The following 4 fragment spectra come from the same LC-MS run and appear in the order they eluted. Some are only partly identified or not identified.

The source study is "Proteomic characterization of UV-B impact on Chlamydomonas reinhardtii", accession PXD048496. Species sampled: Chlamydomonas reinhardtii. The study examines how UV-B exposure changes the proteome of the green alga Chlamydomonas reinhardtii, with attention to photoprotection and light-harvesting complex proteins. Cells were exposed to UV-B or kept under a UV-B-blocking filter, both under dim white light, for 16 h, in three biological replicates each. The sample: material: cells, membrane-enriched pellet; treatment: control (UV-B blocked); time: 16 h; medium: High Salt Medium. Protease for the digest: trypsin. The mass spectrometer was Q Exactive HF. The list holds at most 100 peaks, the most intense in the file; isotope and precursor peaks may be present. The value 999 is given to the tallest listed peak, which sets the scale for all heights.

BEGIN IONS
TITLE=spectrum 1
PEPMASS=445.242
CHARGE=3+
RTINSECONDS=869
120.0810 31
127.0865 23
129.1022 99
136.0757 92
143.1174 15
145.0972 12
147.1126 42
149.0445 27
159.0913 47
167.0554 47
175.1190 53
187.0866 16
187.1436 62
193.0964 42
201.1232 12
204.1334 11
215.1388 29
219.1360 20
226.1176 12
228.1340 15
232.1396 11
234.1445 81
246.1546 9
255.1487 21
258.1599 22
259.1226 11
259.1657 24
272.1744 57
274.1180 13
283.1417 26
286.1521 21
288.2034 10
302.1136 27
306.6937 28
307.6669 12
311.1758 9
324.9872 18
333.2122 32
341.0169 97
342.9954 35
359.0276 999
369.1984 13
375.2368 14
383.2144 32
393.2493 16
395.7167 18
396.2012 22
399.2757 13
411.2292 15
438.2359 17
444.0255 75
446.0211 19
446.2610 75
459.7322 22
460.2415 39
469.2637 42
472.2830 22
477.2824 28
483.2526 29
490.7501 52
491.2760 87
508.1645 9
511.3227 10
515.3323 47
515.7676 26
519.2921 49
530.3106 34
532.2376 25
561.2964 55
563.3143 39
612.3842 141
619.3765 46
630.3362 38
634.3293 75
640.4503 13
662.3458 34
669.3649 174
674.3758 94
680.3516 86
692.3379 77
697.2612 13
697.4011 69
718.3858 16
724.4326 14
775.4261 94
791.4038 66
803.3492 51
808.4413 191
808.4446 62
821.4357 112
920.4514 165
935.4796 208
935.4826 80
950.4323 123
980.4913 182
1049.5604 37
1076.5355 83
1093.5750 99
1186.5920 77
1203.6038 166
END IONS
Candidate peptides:
#1 VWLNSDKGSISK [0.90]
Peak labels: 129.1022 (y1-H2O+); 147.1126 (y1+); 159.0913 (W immonium); 234.1445 (y2+); 258.1599 (a2+); 286.1521 (b2+); 459.7322 (y9-NH3++); 619.3765 (y6+); 821.4357 (y8+); 935.4796 (y9+)

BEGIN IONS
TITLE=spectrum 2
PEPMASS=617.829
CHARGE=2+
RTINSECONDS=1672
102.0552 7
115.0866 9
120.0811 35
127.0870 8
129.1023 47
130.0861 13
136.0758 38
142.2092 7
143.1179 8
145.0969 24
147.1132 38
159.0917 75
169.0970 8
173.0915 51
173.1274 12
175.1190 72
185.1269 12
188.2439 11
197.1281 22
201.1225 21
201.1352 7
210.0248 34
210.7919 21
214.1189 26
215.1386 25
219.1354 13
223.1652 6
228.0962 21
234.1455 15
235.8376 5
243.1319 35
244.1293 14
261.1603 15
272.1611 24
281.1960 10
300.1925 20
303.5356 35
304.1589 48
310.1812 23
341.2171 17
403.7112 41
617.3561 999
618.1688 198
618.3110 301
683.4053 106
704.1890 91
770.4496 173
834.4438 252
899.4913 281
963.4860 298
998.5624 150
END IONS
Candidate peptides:
#1 TAVESAQM(ox)LLR [0.80]
#2 another sequence or form [0.20]
Peak labels: 102.0552 (E immonium); 145.0969 (a2+); 173.0915 (b2+); 175.1190 (y1+); 272.1611 (b3+); 770.4496 (y7-CH4SO+); 834.4438 (y7+); 899.4913 (y8-CH4SO+); 963.4860 (y8+); 998.5624 (y9-CH4SO+)

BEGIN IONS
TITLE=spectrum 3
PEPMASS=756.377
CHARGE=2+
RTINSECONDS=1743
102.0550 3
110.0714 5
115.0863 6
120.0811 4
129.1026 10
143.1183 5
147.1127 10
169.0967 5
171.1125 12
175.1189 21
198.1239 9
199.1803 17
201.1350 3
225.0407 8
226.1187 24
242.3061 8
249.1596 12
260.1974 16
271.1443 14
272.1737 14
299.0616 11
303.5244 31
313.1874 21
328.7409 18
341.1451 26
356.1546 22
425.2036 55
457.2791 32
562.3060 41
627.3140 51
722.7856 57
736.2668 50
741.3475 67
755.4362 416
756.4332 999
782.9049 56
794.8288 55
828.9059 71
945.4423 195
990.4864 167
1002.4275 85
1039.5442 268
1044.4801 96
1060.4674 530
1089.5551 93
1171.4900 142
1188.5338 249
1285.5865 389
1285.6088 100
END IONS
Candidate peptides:
#1 ILPQDGFNYSTTR [0.99]
Peak labels: 120.0811 (F immonium); 175.1189 (y1+); 198.1239 (int. PQ-CO); 199.1803 (a2+); 226.1187 (int. PQ); 341.1451 (int. PQD); 627.3140 (y5+); 741.3475 (y6+); 945.4423 (y8+); 1060.4674 (y9+); 1171.4900 (y10-NH3+); 1188.5338 (y10+); 1285.5865 (y11+)

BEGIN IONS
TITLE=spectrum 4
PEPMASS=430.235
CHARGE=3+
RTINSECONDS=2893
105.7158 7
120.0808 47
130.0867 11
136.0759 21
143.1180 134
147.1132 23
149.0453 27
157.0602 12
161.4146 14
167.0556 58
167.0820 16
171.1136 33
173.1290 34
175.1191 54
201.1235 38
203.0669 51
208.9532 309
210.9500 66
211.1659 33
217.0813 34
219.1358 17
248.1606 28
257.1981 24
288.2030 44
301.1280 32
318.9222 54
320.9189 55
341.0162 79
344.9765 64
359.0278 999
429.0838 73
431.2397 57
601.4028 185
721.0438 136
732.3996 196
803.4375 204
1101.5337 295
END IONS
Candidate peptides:
#1 GLSDLAAHYLTK [0.90]
Peak labels: 130.0867 (y1-NH3+); 136.0759 (Y immonium); 143.1180 (a2+); 147.1132 (y1+); 171.1136 (b2+); 248.1606 (y2+); 732.3996 (y6+); 803.4375 (y7+)